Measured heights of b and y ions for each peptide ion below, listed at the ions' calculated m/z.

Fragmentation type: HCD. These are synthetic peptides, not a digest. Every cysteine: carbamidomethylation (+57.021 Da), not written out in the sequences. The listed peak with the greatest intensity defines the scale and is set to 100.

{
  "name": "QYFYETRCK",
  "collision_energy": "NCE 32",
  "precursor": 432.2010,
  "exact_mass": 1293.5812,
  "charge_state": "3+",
  "peak_mz": [147.11,232.13,282.65,292.13,307.14,347.17,428.70,463.24,502.24,564.29,574.75,583.77,693.33,856.40,1003.47],
  "rel": [30,2,37,2,12,21,83,10,38,75,12,3,100,42,4],
  "label": ["y(1)","y(3)^2","y(4)^2","b(2)","y(2)","y(5)^2","y(6)^2","y(3)","y(7)^2","y(4)","b(8)^2","y(8)^2","y(5)","y(6)","y(7)"]
}

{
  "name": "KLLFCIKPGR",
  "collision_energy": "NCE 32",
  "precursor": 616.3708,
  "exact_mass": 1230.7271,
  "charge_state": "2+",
  "peak_mz": [175.12,232.14,242.19,329.19,355.27,365.71,439.24,457.29,495.78,502.34,552.32,570.37,662.37,730.40,775.45,877.47,903.55,990.56,1057.62,1103.64],
  "rel": [23,3,20,65,20,14,27,34,65,12,25,34,7,71,10,100,8,85,2,36],
  "label": ["y(1)","y(2)","b(2)","y(3)","b(3)","y(6)^2","y(7)^2","y(4)","y(8)^2","b(4)","y(9)^2","y(5)","b(5)","y(6)","b(6)","y(7)","b(7)","y(8)","b(9)","y(9)"]
}

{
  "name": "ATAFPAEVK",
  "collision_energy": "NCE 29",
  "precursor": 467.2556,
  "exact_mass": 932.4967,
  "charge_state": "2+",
  "peak_mz": [147.11,173.09,244.13,246.18,272.16,345.69,375.22,446.26,543.31,690.38,761.42,862.47],
  "rel": [10,35,6,10,14,6,11,5,100,40,63,5],
  "label": ["y(1)","b(2)","b(3)","y(2)","y(5)^2","y(6)^2","y(3)","y(4)","y(5)","y(6)","y(7)","y(8)"]
}

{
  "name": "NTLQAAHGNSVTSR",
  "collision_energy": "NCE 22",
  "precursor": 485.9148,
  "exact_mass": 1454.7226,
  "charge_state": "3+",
  "peak_mz": [216.10,329.18,363.20,429.21,462.27,464.73,500.25,549.30,564.28,620.82,663.34,671.35,720.36,857.42],
  "rel": [18,4,4,4,1,6,18,1,46,100,1,10,4,2],
  "label": ["b(2)","b(3)","y(3)","y(8)^2","y(4)","y(9)^2","y(10)^2","y(5)","y(11)^2","y(12)^2","y(6)","y(13)^2","y(7)","y(8)"]
}

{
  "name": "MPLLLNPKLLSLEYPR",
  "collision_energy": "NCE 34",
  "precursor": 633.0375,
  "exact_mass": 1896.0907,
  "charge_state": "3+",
  "peak_mz": [175.12,229.10,272.17,339.18,342.18,435.24,455.27,510.82,559.83,564.28,567.36,568.35,608.36,665.38,677.36,682.40,721.92,764.39,778.46,835.01,877.48,883.53,907.54,990.56,1020.63,1118.66,1215.71,1329.75,1442.84],
  "rel": [8,12,15,2,46,38,12,3,11,34,3,8,52,29,30,13,29,100,65,57,86,67,3,73,2,8,55,16,7],
  "label": ["y(1)","b(2)","y(2)","y(5)^2","b(3)","y(3)","b(4)","b(9)^2","y(9)^2","y(4)","b(10)^2","b(5)","y(10)^2","y(11)^2","y(5)","b(6)","y(12)^2","y(6)","y(13)^2","y(14)^2","y(7)","y(15)^2","b(8)","y(8)","b(9)","y(9)","y(10)","y(11)","y(12)"]
}

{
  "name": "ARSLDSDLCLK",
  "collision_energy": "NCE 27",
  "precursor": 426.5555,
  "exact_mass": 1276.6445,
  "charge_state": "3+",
  "peak_mz": [147.11,210.62,228.15,260.20,267.16,272.15,315.18,315.66,324.67,368.19,373.18,420.23,428.26,429.72,533.31,543.29,630.32,648.34,735.37,745.35,850.40,858.43],
  "rel": [21,2,15,27,12,14,27,8,2,5,2,98,61,1,100,86,21,50,37,43,7,3],
  "label": ["y(1)","y(3)^2","b(2)","y(2)","y(4)^2","b(5)^2","b(3)","b(6)^2","y(5)^2","y(6)^2","b(7)^2","y(3)","b(4)","b(8)^2","y(4)","b(5)","b(6)","y(5)","y(6)","b(7)","y(7)","b(8)"]
}